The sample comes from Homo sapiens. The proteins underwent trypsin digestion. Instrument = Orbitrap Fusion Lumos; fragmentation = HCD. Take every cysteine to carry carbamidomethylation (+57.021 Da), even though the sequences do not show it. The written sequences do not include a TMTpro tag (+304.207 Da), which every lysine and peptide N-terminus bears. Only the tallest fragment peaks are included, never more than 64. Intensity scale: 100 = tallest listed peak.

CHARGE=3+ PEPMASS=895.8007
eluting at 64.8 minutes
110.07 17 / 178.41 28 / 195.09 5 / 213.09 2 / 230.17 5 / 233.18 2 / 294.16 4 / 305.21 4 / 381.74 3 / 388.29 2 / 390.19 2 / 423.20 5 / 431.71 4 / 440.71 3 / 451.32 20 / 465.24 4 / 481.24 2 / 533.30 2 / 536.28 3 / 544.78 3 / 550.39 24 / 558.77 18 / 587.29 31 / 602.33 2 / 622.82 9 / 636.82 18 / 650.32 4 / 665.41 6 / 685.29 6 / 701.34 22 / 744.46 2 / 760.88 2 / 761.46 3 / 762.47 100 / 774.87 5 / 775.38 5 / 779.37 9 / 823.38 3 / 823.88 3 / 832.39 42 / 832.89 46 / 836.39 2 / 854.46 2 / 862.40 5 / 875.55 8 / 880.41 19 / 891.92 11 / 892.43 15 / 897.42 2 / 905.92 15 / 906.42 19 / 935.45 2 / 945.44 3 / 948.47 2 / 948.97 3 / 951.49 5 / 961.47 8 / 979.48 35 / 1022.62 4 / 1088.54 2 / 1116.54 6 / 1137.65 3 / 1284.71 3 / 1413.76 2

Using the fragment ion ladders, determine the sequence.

Precursor at m/z 895.8007 and 3+, hence neutral mass 2684.380 Da.

In the y series, reading runs from the C-terminus and begins at water plus a proton (19.018):
y1 451.32: +432.30 = K(+304.21)
y2 550.39: +99.07 = V
y3 665.41: +115.02 = D
y4 762.47: +97.06 = P
y5 875.55: +113.08 = L/I
y6 1022.62: +147.07 = F
y7 1137.65: +115.03 = D
y8 1284.71: +147.06 = F
y9 1413.76: +129.05 = E
Between the last y ion and the whole peptide (MH+): 1271.63 = a gap (residues unknown)

For the b series, read from the N-terminus and start from a proton (1.007):
b1 465.24: +464.23 = C(+57.02) with the terminal +304.21
b2 536.28: +71.04 = A
b3 650.32: +114.04 = N
b4 779.37: +129.05 = E
b5 880.41: +101.04 = T
b6 979.48: +99.07 = V
b7 1116.54: +137.06 = H

Between the cleavages of b 1116.54 and y 1413.76, by the precursor mass: 156.09 = possibly R, or G + V (order not shown)

Putting the steps together: CANETVH[gap 156.09]EFDFLPDVK. This is not a full sequence. L stands for leucine or isoleucine, which have the same mass.

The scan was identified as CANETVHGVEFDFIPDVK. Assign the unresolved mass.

156.09: GV, 156.090 by calculation
Its calculated mass is 2684.377 Da, and the precursor gives 2684.380.

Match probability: 99%
Fragment ions:
y1	451.32
y2	550.39
y3	665.41
y4	762.47
y4(2+)	381.74
y5	875.55
y6	1022.62
y7	1137.65
y8	1284.71
y9	1413.76
b1	465.24
b2	536.28
b3	650.32
b4	779.37
b5	880.41
b6	979.48
b7	1116.54
b7(2+)	558.77
b8(2+)	587.29
b9(2+)	636.82
b10(2+)	701.34
b11(2+)	774.87
b12(2+)	832.39
b13(2+)	905.92
y4-H2O	744.46
b5-H2O	862.40
b6-H2O	961.47
b12-H2O(2+)	823.38
b12-NH3(2+)	823.88
a6	951.49
a7	1088.54
internal-HG	195.09
internal-PD	213.09
internal-VHG	294.16
internal-HGVE	423.20
imm(H)	110.07
intact tag	305.21
b11(2+) 13C	775.38
b12(2+) 13C	832.89
b13(2+) 13C	906.42